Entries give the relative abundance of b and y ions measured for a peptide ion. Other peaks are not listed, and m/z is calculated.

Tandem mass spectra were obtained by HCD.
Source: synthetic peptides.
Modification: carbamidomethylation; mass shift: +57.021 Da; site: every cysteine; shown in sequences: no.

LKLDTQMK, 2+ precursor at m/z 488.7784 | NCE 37
  147.1128 (18%) = y1+
  242.1863 (16%) = b2+
  278.1533 (33%) = y2+
  355.2704 (7%) = b3+
  406.2119 (9%) = y3+
  432.2364 (24%) = y7++
  470.2973 (2%) = b4+
  507.2596 (48%) = y4+
  622.2865 (41%) = y5+
  735.3705 (100%) = y6+
  863.4655 (13%) = y7+

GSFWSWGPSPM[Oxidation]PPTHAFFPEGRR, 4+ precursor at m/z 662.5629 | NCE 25
  175.1190 (3%) = y1+
  194.6244 (2%) = y3++
  292.1292 (3%) = b3+
  471.2458 (3%) = y12+++
  478.2085 (8%) = b4+
  552.6086 (89%) = y14+++
  565.2405 (12%) = b5+
  581.6192 (3%) = y15+++
  613.9702 (60%) = y16+++
  632.9773 (100%) = y17+++
  657.8387 (2%) = y11++
  695.0037 (32%) = y18+++
  706.3651 (40%) = y12++
  724.0144 (15%) = y19+++
  751.3198 (8%) = b6+
  779.8828 (6%) = y13++
  808.3413 (6%) = b7+
  828.4092 (38%) = y14++
  835.0637 (2%) = y21+++
  871.9252 (14%) = y15++
  908.4737 (3%) = y7+
  920.4516 (12%) = y16++
  948.9623 (18%) = y17++

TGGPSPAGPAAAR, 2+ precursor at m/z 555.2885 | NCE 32
  159.0764 (4%) = b2+
  175.1190 (3%) = y1+
  216.0979 (5%) = b3+
  246.1561 (3%) = y2+
  313.1506 (3%) = b4+
  317.1932 (2%) = y3+
  355.7008 (58%) = y8++
  399.2169 (6%) = y9++
  400.1827 (7%) = b5+
  447.7432 (17%) = y10++
  476.2540 (8%) = y11++
  485.2831 (12%) = y5+
  504.7647 (2%) = y12++
  542.3045 (28%) = y6+
  568.2725 (2%) = b7+
  613.3416 (14%) = y7+
  710.3944 (100%) = y8+
  797.4265 (17%) = y9+
  894.4792 (5%) = y10+
  951.5007 (3%) = y11+

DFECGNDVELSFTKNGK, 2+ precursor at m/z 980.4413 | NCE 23
  204.1343 (7%) = y2+
  263.1026 (13%) = b2+
  318.1772 (21%) = y3+
  392.1452 (11%) = b3+
  446.2722 (12%) = y4+
  547.3198 (22%) = y5+
  552.1759 (6%) = b4+
  694.3882 (21%) = y6+
  723.2403 (6%) = b6+
  781.4203 (48%) = y7+
  784.8723 (64%) = y14++
  838.2672 (29%) = b7+
  849.3936 (58%) = y15++
  894.5043 (33%) = y8+
  922.9278 (100%) = y16++
  937.3356 (17%) = b8+
  1023.5469 (34%) = y9+
  1066.3782 (17%) = b9+
  1122.6154 (32%) = y10+
  1179.4623 (14%) = b10+
  1237.6423 (15%) = y11+
  1408.7067 (15%) = y13+
  1514.6104 (5%) = b13+
  1568.7373 (6%) = y14+

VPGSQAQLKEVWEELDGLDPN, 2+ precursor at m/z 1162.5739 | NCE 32
  133.0608 (3%) = y1+
  197.1284 (7%) = b2+
  230.1135 (100%) = y2+
  254.1499 (3%) = b3+
  341.1819 (6%) = b4+
  345.1405 (34%) = y3+
  469.2405 (10%) = b5+
  519.7825 (3%) = b10++
  540.2776 (12%) = b6+
  668.3362 (23%) = b7+
  726.8777 (10%) = b13++
  743.3570 (3%) = y7+
  781.4203 (27%) = b8+
  791.3990 (17%) = b14++
  847.9410 (12%) = b15++
  905.4545 (16%) = b16++
  909.5153 (14%) = b9+
  933.9653 (11%) = b17++
  990.5073 (4%) = b18++
  1038.5579 (34%) = b10+
  1048.0208 (12%) = b19++
  1137.6262 (37%) = b11+
  1323.7056 (11%) = b12+
  1581.7908 (6%) = b14+